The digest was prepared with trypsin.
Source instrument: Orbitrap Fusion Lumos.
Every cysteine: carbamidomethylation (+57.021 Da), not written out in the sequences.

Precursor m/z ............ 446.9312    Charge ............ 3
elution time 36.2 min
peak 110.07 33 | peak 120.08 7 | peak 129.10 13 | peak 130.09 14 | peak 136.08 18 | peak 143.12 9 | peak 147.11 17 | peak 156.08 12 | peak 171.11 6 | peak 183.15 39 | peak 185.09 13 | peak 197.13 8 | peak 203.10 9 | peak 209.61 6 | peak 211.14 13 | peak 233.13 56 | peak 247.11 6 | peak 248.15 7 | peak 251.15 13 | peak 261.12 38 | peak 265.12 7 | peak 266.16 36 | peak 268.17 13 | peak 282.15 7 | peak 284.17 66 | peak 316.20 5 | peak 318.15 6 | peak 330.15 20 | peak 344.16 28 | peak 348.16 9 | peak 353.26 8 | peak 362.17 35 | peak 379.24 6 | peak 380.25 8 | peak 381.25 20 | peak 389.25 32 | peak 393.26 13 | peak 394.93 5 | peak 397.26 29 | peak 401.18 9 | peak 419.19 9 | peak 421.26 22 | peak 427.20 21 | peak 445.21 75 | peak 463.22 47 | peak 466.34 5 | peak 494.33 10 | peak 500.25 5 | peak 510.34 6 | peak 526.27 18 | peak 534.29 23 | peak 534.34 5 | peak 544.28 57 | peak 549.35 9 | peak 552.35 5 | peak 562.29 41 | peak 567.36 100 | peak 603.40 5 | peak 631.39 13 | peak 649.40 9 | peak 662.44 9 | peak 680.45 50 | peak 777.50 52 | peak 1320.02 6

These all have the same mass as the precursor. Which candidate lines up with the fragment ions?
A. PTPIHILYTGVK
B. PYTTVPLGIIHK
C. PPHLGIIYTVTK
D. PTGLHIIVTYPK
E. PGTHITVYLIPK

Answer: B (PYTTVPLGIIHK). How many b and y ions match? 1 for A, 12 for B, 1 for C, 1 for D and 1 for E.

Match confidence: 99%
Peaks accounted for: {"y1": 147.11, "y2": 284.17, "y3": 397.26, "y4": 510.34, "y5": 567.36, "y6": 680.45, "y7": 777.50, "y7++": 389.25, "b2": 261.12, "b3": 362.17, "b4": 463.22, "b5": 562.29, "y1-H2O": 129.10, "y1-NH3": 130.09, "y2-H2O": 266.16, "y3-H2O": 379.24, "b3-H2O": 344.16, "b4-H2O": 445.21, "b5-H2O": 544.28, "a2": 233.13, "a5": 534.29, "int(LG-CO)": 143.12, "int(LG)": 171.11, "int(PL-CO)": 183.15, "int(TT-H2O)": 185.09, "int(VP)": 197.13, "int(TT)": 203.10, "int(PL)": 211.14, "int(YT-H2O)": 247.11, "int(IH)": 251.15, "int(YT)": 265.12, "int(PLG)": 268.17, "int(PLGI)": 381.25, "int(GIIH)": 421.26, "int(PLGII)": 494.33, "int(PLGIIH)": 631.39, "imm. H": 110.07, "imm. Y": 136.08}